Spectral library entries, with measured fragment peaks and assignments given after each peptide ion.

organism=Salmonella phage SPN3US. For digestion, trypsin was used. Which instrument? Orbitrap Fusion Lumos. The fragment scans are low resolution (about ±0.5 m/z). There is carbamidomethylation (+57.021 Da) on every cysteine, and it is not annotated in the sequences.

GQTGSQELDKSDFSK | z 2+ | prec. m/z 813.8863
129.2	58	y1-H2O
130.2	21	?
147.2	56	y1
169.1	42	b2-NH3
175.2	21	?
186.2	100	b2
216.2	19	y2-H2O
234.2	60	y2
235.2	41	?
270.1	18	b3-NH3
287.2	26	b3
355.3	26	?
381.4	68	y3
482.3	45	?
483.5	19	?
496.3	34	y4
583.4	54	y5
587.4	19	?
598.6	20	?
610.3	20	?
622.2	26	?
642.3	34	y11^2+
648.5	39	?
652.5	25	?
661.6	22	?
670.8	39	y12^2+
671.5	18	?
690.3	23	?
711.3	39	y6
712.5	31	?
721.3	85	y13^2+
749.7	27	?
781.9	46	?
795.6	26	?
796.5	54	?
805.1	85	prec-H2O^2+
826.5	28	y7
939.5	41	y8
1068.5	23	y9
1441.8	18	y13
Estimated confidence: 99%

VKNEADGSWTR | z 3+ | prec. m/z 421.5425
110.2	19	?
129.2	74	?
130.2	28	?
147.1	16	?
159.2	45	immonium W
175.2	49	y1
211.2	12	b2-NH3
216.2	15	?
223.3	33	?
226.2	22	?
228.2	12	b2
231.8	14	y3^2+
237.2	16	?
244.2	23	?
257.6	17	?
259.2	13	?
276.2	79	y2
294.9	15	?
314.1	11	?
315.1	13	?
357.3	15	?
364.3	13	?
371.6	15	?
372.2	19	?
383.1	17	?
400.2	16	?
404.3	12	?
412.4	15	?
443.2	11	a4
462.2	100	y3
463.2	14	y3 M+1
471.2	15	b4
549.2	29	y4
558.2	15	?
588.3	12	y5-H2O
605.3	19	?
606.3	70	y5
607.2	12	y5 M+1
703.3	16	y6-H2O
721.3	34	y6
Estimated confidence: 99%

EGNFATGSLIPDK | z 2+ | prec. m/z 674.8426
120.1	14	immonium F
129.2	14	y1-H2O
147.2	16	y1
169.1	10	b2-H2O
183.2	17	?
211.3	9	?
213.2	10	?
262.2	10	y2
283.2	21	b3-H2O
301.2	15	b3
341.3	11	y3-H2O
359.2	100	y3
360.2	39	?
392.4	10	?
402.3	10	?
427.6	10	?
428.3	12	?
430.2	13	b4-H2O
455.4	26	?
501.3	11	b5-H2O
541.3	10	?
611.4	17	?
626.7	18	?
635.4	12	?
657.4	12	?
699.3	18	?
729.4	12	y7
730.5	10	?
830.5	12	y8
831.5	20	?
845.5	26	?
846.5	16	?
854.5	10	?
855.5	9	?
901.5	9	y9
902.5	20	?
909.5	37	?
910.5	22	?
1001.5	12	?
1002.5	9	?
Estimated confidence: 99%